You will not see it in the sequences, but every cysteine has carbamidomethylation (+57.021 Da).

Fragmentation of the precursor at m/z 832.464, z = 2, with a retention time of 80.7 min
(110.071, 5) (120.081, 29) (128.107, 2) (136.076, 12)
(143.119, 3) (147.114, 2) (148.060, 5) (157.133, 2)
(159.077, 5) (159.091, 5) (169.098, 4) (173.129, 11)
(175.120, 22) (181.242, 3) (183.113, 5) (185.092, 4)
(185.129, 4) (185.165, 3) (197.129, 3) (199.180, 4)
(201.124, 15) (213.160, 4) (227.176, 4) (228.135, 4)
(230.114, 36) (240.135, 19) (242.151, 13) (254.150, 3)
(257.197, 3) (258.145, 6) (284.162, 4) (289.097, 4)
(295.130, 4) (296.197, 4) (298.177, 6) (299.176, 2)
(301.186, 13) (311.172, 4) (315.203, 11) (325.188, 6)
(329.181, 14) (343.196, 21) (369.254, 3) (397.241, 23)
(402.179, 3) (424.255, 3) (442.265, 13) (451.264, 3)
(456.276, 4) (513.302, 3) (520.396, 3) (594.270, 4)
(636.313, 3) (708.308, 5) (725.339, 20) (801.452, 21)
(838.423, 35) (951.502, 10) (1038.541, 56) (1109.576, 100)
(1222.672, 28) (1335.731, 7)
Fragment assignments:
  175.12 y1
  451.26 y3
  725.34 y5
  838.42 y6
  951.50 y7
  1038.54 y8
  1109.58 y9
  1222.67 y10
  1335.73 y11
  201.12 b2
  258.15 b3
  329.18 b4
  442.27 b5
  594.27 y4-NH3
  708.31 y5-NH3
  183.11 b2-H2O
  240.14 b3-H2O
  311.17 b4-H2O
  424.26 b5-H2O
  173.13 a2
  301.19 a4
  157.13 AL-CO internal
  159.08 TG internal
  185.13 AL internal
  199.18 LI-CO internal
  227.18 LI internal
  228.14 IN internal
  230.11 TGA internal
  242.15 GAL internal
  343.20 TGAL internal
  136.08 Imm-Y
Sequences that fit:
1. VTGALIASLINCYIR | very high
PTMs: only the fixed ones
Formula: C74H126N20O21S
Intensity explained: 73%
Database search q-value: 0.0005
Species: Mus musculus
Measured neutral mass: 1662.913 Da
Termini: one end was not made by the enzyme

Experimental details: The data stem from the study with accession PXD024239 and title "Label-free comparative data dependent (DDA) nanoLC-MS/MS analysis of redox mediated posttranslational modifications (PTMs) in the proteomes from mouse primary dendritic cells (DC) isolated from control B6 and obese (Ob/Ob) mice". Source species: Mus musculus. Enzymatic digestion was performed using trypsin. Source instrument: Q Exactive HF.